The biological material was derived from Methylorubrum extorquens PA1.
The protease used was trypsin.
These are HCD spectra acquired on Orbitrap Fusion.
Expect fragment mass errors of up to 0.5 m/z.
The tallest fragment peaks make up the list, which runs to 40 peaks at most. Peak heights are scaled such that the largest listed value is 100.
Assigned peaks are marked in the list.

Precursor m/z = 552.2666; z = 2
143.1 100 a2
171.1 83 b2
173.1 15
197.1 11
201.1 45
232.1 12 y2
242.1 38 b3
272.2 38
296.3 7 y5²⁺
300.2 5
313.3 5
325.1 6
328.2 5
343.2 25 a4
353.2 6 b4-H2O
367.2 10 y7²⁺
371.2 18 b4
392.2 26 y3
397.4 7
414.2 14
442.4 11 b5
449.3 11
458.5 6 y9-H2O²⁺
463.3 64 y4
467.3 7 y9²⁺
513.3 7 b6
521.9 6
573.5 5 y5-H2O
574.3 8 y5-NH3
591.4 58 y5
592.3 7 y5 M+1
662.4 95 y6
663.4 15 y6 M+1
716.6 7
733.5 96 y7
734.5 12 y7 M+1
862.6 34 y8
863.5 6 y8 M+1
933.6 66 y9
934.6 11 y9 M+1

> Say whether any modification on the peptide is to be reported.
Yes, it has carbamidomethylation on C9.

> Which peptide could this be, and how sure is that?
#1 AVAEAAQAC(+57.02)GR: 99%

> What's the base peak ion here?
At m/z 143.1 the ion is a2, which denotes the first 2 residues (AV), charge 1+, minus CO.

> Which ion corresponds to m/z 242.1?
m/z 242.1 is due to b3, that is, the first 3 residues (AVA), charge 1+.